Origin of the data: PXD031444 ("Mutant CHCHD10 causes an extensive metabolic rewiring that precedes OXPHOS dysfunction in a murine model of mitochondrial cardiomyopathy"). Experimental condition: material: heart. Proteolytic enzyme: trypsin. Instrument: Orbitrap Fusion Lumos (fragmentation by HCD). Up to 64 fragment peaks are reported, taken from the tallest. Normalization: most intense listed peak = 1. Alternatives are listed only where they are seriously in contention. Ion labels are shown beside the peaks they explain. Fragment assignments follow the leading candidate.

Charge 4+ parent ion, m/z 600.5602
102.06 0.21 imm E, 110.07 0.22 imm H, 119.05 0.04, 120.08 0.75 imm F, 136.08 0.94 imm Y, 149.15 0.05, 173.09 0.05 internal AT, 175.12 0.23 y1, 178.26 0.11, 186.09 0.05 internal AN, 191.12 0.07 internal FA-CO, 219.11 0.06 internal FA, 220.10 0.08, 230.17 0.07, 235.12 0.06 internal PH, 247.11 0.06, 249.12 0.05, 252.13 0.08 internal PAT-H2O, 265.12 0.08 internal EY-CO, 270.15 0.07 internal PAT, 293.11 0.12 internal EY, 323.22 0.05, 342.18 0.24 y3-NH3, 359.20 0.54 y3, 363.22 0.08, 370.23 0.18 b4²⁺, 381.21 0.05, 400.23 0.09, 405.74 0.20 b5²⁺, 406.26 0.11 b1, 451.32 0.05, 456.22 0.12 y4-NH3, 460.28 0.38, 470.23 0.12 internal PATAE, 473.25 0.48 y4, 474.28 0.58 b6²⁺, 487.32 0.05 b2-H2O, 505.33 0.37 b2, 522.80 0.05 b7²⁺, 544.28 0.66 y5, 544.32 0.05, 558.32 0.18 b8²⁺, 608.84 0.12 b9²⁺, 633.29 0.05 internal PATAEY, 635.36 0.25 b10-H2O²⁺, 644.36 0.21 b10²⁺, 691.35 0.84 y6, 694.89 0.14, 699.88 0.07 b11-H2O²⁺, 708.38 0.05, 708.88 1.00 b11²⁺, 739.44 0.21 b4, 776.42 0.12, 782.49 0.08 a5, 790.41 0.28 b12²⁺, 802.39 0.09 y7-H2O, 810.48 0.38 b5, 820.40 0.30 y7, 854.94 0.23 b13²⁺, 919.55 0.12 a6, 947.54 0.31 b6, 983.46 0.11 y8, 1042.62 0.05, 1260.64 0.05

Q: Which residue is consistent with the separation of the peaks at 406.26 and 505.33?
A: The distance between the peaks is 99.07, which fits the residue mass of valine (V), 99.07.

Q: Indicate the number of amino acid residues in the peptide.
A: The peptide is 19 residues long.

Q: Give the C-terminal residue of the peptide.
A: Residue: arginine (R).

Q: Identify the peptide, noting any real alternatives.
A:
#1 [TMTpro]-TVPHAHPATAEYEFANPSR, almost certain